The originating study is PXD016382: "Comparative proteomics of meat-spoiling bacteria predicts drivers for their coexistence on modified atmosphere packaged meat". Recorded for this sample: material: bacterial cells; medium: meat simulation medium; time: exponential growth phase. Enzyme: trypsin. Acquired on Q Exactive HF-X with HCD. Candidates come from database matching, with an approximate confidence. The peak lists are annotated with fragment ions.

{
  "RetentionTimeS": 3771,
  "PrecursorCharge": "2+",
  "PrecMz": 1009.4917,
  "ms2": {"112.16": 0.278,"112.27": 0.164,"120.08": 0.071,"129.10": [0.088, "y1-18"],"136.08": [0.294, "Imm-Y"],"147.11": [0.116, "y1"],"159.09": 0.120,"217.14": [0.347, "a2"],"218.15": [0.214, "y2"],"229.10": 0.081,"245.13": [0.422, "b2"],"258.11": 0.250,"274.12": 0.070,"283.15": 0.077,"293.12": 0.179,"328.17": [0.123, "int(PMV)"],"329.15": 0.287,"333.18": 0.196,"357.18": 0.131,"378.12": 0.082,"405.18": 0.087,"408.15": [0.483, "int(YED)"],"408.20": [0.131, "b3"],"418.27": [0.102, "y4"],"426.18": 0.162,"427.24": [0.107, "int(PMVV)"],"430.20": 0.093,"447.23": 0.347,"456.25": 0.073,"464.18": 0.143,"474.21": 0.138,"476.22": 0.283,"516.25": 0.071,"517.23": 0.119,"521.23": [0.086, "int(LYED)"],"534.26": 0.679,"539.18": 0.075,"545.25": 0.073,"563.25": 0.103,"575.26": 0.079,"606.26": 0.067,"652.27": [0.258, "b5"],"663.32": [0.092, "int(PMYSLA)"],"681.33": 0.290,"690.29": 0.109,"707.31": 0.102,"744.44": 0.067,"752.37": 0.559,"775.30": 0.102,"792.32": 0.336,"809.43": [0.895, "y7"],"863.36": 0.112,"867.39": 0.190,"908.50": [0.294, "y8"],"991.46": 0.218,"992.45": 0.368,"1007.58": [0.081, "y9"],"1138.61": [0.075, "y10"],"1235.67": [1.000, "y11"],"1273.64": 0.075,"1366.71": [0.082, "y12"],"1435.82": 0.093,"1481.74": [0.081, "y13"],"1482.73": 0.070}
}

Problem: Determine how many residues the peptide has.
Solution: Residue count: 17.

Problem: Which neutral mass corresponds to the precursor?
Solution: 2016.969 Da, where the mass equals 2 times (m/z − 1.00728).

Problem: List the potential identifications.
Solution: MLYEDMPMVVPMYSLAK
Assignment confidence: 0.99
Runners-up: -

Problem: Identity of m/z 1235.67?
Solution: The ion observed at m/z 1235.67 is y11. It represents the last 11 residues (PMVVPMYSLAK), charge 1+.

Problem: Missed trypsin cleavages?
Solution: There are none.

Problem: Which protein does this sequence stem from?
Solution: Bifunctional glycosyltransferase family 2 protein/CDP-glycerol:glycerophosphate glycerophosphotransferase (KII88_09650, A0AB35G1R0, Leuconostoc gelidum), residues 206 to 222; number of other genes with the same peptide: 1.

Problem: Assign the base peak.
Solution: The signal at m/z 1235.67 is annotated y11: the last 11 residues (PMVVPMYSLAK), charge 1+.